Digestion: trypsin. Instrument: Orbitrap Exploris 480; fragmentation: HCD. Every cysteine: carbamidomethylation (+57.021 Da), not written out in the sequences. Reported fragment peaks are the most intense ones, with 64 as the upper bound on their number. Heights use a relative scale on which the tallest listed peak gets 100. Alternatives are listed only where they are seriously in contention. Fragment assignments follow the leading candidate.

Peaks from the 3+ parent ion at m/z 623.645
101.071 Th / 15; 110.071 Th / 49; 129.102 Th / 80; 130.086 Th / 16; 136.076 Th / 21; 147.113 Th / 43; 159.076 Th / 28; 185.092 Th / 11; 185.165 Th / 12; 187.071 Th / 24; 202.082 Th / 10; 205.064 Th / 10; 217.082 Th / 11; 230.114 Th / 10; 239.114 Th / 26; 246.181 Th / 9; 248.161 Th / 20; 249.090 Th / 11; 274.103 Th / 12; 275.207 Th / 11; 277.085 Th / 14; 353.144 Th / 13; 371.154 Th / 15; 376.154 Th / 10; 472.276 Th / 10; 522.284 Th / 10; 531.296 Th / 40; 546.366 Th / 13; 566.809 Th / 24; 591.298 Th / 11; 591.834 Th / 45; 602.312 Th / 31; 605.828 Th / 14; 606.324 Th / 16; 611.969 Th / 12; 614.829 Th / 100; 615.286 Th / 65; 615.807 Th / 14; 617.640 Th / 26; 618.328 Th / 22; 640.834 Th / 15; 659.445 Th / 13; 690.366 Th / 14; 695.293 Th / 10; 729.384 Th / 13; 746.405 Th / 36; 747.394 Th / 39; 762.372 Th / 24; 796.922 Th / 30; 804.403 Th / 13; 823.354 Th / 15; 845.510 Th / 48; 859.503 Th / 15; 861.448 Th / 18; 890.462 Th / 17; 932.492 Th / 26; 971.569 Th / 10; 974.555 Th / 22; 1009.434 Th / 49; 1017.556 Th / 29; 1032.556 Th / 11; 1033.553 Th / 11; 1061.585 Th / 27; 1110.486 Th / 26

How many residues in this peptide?
Residue count: 16.

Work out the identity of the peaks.
129.102 = y1-18 | 130.086 = y1-17 | 136.076 = imm. Y | 147.113 = y1 | 249.090 = a2 | 277.085 = b2 | 376.154 = b3 | 602.312 = parent-64^3 | 617.640 = parent-18^3 | 640.834 = y11^2 | 690.366 = y12^2 | 747.394 = y13^2 | 762.372 = y7 | 796.922 = y14^2 | 861.448 = y15^2 | 890.462 = y8

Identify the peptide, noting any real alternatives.
M(ox)EVNVYNIKGEDTGRK
Conf.: firm, 99%
Probable co-eluting peptide: DASEGEIASLKK, charge 2, m/z 624.33; its peaks: 187.071 = b2 | 274.103 = b3 | 275.207 = y2 | 659.445 = y6 | 845.510 = y8 | 974.555 = y9 | 1061.585 = y10